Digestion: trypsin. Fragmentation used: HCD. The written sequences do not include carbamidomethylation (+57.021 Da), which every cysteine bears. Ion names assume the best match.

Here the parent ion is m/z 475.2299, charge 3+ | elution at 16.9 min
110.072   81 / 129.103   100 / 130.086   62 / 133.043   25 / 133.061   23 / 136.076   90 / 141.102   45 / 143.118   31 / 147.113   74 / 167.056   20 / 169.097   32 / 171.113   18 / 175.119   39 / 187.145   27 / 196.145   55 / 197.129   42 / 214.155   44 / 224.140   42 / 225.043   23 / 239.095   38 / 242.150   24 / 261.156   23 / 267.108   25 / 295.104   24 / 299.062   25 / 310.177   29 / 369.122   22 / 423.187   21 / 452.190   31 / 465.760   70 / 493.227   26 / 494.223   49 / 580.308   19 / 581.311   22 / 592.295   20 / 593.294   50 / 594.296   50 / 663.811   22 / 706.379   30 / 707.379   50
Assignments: 147.113 y1, 310.177 y2, 663.811 y11++, 169.097 b2, 129.103 y1-H2O, 130.086 y1-NH3, 141.102 a2, 242.150 a3, 136.076 imm. Y
Sequences that fit:
1. PATIDDRTDEYK: probable
Modifications: none | Precursor mass error: +3.6 ppm | Intensity explained: 31% | Bonds covered: 4 of 11 | Order taken from the database: T3-E10